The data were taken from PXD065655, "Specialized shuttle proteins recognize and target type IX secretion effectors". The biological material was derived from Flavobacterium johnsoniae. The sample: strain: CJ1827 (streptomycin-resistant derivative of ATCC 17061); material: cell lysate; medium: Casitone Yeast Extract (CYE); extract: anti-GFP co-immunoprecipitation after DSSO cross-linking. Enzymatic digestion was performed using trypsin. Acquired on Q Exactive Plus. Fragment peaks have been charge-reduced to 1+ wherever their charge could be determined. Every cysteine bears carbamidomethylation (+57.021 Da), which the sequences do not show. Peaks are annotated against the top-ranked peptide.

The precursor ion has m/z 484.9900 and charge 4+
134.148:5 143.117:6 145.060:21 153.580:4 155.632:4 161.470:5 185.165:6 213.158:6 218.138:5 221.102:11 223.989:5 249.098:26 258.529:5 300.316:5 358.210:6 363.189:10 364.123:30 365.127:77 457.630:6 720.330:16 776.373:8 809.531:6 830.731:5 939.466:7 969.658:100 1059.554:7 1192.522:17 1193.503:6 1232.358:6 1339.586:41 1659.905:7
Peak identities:
ion	m/z
y(3) +SEK	363.189
y(6) +GYH	720.330
y(10)	1192.522
y(11) +F	1339.586
y(13)²⁺ +IV	776.373
b(2) +SG	145.060
Suggested sequence: SGAGIIVFNDKN(deam)GYHSEK
Conf.: 0.70
Other possibilities: SGAGIIVFN(deam)DKNGYHSEK [0.15]
Precursor neutral mass: 1935.931 Da